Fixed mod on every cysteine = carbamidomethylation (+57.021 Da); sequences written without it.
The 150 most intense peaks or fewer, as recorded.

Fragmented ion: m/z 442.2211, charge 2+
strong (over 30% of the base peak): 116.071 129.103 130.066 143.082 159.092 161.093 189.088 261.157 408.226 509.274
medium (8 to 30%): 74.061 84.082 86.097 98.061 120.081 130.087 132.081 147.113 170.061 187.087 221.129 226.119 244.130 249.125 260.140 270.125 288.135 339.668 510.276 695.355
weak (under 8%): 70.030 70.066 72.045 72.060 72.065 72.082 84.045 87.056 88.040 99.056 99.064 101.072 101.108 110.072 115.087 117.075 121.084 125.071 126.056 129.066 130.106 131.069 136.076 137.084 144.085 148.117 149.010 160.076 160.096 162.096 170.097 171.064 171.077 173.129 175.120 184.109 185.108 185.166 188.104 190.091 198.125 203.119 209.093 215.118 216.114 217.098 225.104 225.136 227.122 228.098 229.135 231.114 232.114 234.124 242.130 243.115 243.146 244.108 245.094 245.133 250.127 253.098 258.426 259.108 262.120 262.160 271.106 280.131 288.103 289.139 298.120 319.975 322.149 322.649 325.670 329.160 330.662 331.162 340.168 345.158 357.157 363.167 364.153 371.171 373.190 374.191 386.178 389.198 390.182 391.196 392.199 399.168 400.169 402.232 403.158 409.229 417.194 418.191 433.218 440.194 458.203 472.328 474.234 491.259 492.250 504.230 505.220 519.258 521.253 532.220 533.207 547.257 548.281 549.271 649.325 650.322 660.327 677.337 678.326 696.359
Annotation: 147.11 -> y(1)+; 261.16 -> y(2)+; 408.23 -> y(3)+; 509.27 -> y(4)+; 695.36 -> y(5)+; 189.09 -> b(2)+; 129.10 -> y(1)-H2O+; 130.09 -> y(1)-NH3+; 243.15 -> y(2)-H2O+; 244.13 -> y(2)-NH3+; 391.20 -> y(3)-NH3+; 491.26 -> y(4)-H2O+; 492.25 -> y(4)-NH3+; 677.34 -> y(5)-H2O+; 678.33 -> y(5)-NH3+; 339.67 -> y(5)-NH3++; 171.08 -> b(2)-H2O+; 357.16 -> b(3)-H2O+; 458.20 -> b(4)-H2O+; 161.09 -> a(2)+; 433.22 -> precursor-H2O++; 221.13 -> int TF-CO; 231.11 -> int TF-H2O; 234.12 -> int FN-CO; 249.13 -> int TF; 260.14 -> int TW-CO; 262.12 -> int FN; 270.13 -> int TW-H2O; 288.14 -> int TW; 345.16 -> int TFN-H2O; 363.17 -> int TFN; 74.06 -> imm T; 84.08 -> imm K-NH3; 87.06 -> imm N; 101.11 -> imm K; 120.08 -> imm F; 159.09 -> imm W; 121.08 -> imm F 13C; 130.11 -> y(1)-H2O+ 13C; 148.12 -> y(1)+ 13C; 160.10 -> imm W 13C; 162.10 -> a(2)+ 13C; 190.09 -> b(2)+ 13C; 245.13 -> y(2)-NH3+ 13C; 250.13 -> int TF 13C; 262.16 -> y(2)+ 13C; 289.14 -> int TW 13C; 340.17 -> y(5)-NH3++ 13C; 392.20 -> y(3)-NH3+ 13C; 409.23 -> y(3)+ 13C; 510.28 -> y(4)+ 13C; 696.36 -> y(5)+ 13C
Peptide call: STWTFNK, probability 0.99
Calculated mass: 882.4236 Da
Precursor error: +4.6 ppm
Explained intensity: 59%
Backbone bonds with an ion: 5 of 6
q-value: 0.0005
Source protein: Nitrite oxidoreductase subunit B (narH, Q1PZD5)
Measured neutral mass: 882.428 Da

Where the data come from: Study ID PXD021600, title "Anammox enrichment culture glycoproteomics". The study covers Candidatus Kuenenia stuttgartensis and Candidatus Brocadia sapporoensis. Sample conditions: material: enrichment culture biomass. Digestion was done with trypsin. The peptide ions were fragmented by HCD; the mass spectrometer was Q Exactive.